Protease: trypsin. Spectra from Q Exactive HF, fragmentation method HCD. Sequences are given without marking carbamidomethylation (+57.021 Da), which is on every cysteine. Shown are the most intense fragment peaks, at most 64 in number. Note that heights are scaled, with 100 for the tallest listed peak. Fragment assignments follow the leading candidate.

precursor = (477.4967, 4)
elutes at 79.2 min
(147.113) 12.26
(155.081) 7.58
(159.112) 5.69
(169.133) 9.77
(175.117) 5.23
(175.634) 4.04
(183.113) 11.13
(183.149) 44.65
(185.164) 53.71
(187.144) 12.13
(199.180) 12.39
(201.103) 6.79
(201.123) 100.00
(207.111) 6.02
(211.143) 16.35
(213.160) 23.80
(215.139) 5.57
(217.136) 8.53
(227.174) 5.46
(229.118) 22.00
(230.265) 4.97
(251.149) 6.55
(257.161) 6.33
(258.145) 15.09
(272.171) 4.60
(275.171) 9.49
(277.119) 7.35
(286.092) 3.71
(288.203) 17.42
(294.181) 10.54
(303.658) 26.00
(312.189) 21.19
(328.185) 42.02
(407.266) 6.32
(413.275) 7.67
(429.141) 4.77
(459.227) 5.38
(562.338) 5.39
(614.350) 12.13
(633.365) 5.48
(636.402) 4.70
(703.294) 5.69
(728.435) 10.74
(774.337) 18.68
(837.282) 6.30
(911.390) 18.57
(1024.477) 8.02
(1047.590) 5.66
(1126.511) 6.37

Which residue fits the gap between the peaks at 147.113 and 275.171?
The difference is 128.058, which corresponds to glutamine (Q), residue mass 128.059.

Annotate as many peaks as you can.
ion	m/z
y1	147.113
y2	275.171
y5	703.294
y6	774.337
y7	911.390
y8	1024.477
b2	213.160
b3	328.185
y2-18	257.161
y2-17	258.145
a2	185.164
int(PLT-18)	294.181
int(PLT)	312.189

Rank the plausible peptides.
VLDIMPLTLHACMHQK (0.99)